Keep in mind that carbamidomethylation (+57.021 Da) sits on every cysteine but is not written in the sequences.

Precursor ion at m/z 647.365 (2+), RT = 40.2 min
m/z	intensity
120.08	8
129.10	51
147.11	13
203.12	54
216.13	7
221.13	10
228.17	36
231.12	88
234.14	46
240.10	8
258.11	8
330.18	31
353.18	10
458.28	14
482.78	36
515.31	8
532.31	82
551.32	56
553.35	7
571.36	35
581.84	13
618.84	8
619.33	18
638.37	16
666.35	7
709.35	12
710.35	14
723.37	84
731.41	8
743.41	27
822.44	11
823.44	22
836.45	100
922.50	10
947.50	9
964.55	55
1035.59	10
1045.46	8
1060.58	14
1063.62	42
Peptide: MVVKIGDFGISK
Match confidence: 0.99
Runners-up: nothing close
Modified residues: none | Elemental formula: C59H100N14O16S | Share of listed intensity explained: 84% | Bonds covered: 10 of 11 | Order taken from the database: F8-G9
Fragment ions:
imm. F	120.08
y1-H2O	129.10
y1	147.11
a2	203.12
y2-H2O	216.13
VK internal	228.17
b2	231.12
y2	234.14
b3	330.18
y7-H2O²⁺	353.18
b4	458.28
y9²⁺	482.78
y10²⁺	532.31
y5	551.32
b5-H2O	553.35
b5	571.36
y11²⁺	581.84
y6	666.35
y7	723.37
b7	743.41
y8	836.45
b9	947.50
y9	964.55
b10	1060.58
y10	1063.62

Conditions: Sample details: run type: standard. Fragmentation was carried out by HCD. Source: synthetic peptides.